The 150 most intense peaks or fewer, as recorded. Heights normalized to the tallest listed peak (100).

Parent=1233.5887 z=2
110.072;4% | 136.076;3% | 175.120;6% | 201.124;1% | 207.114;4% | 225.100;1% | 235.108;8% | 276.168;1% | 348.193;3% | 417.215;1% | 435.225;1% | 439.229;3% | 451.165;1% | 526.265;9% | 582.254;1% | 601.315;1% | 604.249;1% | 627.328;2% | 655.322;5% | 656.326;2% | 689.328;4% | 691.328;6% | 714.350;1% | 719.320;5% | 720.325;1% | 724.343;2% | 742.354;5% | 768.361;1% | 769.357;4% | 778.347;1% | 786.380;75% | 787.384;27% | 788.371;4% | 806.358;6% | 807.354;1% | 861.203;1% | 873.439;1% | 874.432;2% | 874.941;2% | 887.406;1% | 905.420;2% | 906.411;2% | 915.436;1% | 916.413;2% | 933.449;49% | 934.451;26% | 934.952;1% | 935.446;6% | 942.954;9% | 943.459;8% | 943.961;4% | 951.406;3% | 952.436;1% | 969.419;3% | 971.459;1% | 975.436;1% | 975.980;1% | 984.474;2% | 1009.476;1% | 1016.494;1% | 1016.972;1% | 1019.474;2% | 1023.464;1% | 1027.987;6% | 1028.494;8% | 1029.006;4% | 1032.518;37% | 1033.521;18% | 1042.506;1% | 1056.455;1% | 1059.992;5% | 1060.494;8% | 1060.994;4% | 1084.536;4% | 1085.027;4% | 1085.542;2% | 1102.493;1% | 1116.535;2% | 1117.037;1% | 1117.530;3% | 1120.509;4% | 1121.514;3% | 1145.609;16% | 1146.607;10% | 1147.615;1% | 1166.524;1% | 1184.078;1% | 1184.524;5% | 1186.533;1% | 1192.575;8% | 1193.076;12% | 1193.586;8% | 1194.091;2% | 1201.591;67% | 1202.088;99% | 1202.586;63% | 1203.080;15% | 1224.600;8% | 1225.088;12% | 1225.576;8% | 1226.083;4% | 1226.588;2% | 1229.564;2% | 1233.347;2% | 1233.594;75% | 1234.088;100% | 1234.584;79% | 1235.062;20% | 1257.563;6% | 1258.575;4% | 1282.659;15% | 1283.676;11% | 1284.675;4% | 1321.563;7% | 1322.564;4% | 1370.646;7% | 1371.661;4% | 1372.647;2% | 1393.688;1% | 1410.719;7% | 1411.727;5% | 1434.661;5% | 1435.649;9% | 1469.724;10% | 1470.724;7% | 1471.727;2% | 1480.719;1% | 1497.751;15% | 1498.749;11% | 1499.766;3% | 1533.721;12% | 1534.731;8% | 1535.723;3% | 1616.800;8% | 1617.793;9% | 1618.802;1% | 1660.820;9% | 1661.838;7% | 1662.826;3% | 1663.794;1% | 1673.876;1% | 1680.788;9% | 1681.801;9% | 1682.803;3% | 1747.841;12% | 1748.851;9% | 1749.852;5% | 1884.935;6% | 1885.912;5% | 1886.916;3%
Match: AYISM[+15.9949]HSYSQHIVFPYSYTR
Confidence: high, 99%
Molecular formula: C114H160N28O32S; Calculated mass: 2465.1474 Da; Matched intensity: 66%; Bond coverage: 18 of 19; From protein: Carboxypeptidase B2 (CPB2, Q96IY4); Location: 305-324; Taxon: Homo sapiens; Observed mass: 2465.163 Da; Residues the ladder does not order: A1-Y2
Identified fragments: precursor-CH4SO²⁺ iso1 (1202.088); y6 (786.380); precursor-CH4SO²⁺ (1201.591); precursor-CH4SO²⁺ iso2 (1202.586); y7 (933.449); y8 (1032.518); y6 iso1 (787.384); y7 iso1 (934.451); y8 iso1 (1033.521); y9 (1145.609); y12 (1497.751); y10 (1282.659); precursor-CH4SO²⁺ iso3 (1203.080); y14 (1747.841); b13 (1533.721); y12 iso1 (1498.749); b13-CH4SO (1469.724); y9 iso1 (1146.607); y14 iso1 (1748.851); y13 (1660.820); y15²⁺ (942.954); b14-CH4SO iso1 (1617.793); b14 (1680.788); b14 iso1 (1681.801); y4 (526.265); b2 (235.108); y17-CH4SO²⁺ iso1 (1028.494); b13 iso1 (1534.731); y17²⁺ iso1 (1060.494); b14-CH4SO (1616.800); y15²⁺ iso1 (943.459); b11 (1321.563); b13-CH4SO iso1 (1470.724); b12-CH4SO (1370.646); y11 (1410.719); y17-CH4SO²⁺ (1027.987); b11-CH4SO (1257.563); y1 (175.120); b7 (806.358); a6 (691.328); y7 iso2 (935.446); b12 (1434.661); b6 (719.320); y17²⁺ (1059.992); b7-CH4SO (742.354); y14 iso2 (1749.852); b6-CH4SO (655.322); y11 iso1 (1411.727); a2 (207.114); b10-CH4SO (1120.509); b11-CH4SO iso1 (1258.575); Imm-H (110.072); y6-NH3 (769.357); y5 (689.328); b11 iso1 (1322.564); y18-CH4SO²⁺ (1084.536); b12-CH4SO iso1 (1371.661); y17²⁺ iso2 (1060.994); y15²⁺ iso2 (943.961); y3 (439.229); b8 (969.419); b14 iso2 (1682.803); b8-H2O (951.406); Imm-Y (136.076); y18²⁺ iso2 (1117.530); b13 iso2 (1535.723); b10-CH4SO iso1 (1121.514); b3 (348.193); y18²⁺ (1116.535); b6-CH4SO iso1 (656.326); b13-CH4SO iso2 (1471.727); y14²⁺ (874.432); y14²⁺ iso1 (874.941); b8-CH4SO (905.420); b5 (582.254); int HS (225.100); y2 (276.168); y9 iso2 (1147.615); b14-CH4SO iso2 (1618.802); y18²⁺ iso1 (1117.037); b9 (1056.455); y11-NH3 (1393.688); b7 iso1 (807.354); y12-NH3 (1480.719); b4 (435.225); int IS (201.124); b6 iso1 (720.325); y7-H2O (915.436); b4-H2O (417.215)

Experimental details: The biological source of the sample is Homo sapiens. Digestion was done with trypsin. Acquired with HCD fragmentation.